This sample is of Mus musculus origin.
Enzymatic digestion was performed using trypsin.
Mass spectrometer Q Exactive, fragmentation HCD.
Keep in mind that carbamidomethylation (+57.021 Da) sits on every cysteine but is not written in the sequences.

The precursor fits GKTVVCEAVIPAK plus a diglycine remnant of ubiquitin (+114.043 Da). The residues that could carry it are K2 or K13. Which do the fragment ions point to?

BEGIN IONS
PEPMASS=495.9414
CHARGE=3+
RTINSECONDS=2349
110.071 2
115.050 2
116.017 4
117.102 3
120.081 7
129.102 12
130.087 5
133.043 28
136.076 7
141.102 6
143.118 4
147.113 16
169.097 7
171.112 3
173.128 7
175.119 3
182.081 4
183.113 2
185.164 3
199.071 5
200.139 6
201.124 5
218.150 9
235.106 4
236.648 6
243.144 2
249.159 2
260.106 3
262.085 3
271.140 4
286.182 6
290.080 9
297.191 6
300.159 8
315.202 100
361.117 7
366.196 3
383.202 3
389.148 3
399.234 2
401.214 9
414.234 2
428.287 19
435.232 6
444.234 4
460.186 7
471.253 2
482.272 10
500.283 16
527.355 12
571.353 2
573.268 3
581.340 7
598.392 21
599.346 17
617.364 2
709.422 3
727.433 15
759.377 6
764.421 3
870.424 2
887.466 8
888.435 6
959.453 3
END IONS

Evidence: y3 at 315.202, y4 at 428.287 and y6 at 598.392. Fits K2. Does not fit K13. Site assignment: K2 (GK(gg)TVVCEAVIPAK).

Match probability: 99%
Fragment ions:
129.102 → y1-H2O
130.087 → y1-NH3
133.043 → Imm-C(cam)
141.102 → PA-CO internal
143.118 → AV-CO internal
147.113 → y1
169.097 → PA internal
171.112 → AV internal
200.139 → y2-H2O
201.124 → y2-NH3
218.150 → y2
260.106 → VC internal
262.085 → CE-CO internal
290.080 → CE internal
297.191 → y3-H2O
315.202 → y3
361.117 → CEA internal
383.202 → b3-H2O
389.148 → VCE internal
401.214 → b3
428.287 → y4
435.232 → y8-H2O²⁺
444.234 → y8²⁺
460.186 → VCEA internal
482.272 → b4-H2O
500.283 → b4
527.355 → y5
571.353 → a5
581.340 → b5-H2O
598.392 → y6
599.346 → b5
709.422 → y7-H2O
727.433 → y7
759.377 → b6
887.466 → y8
959.453 → b8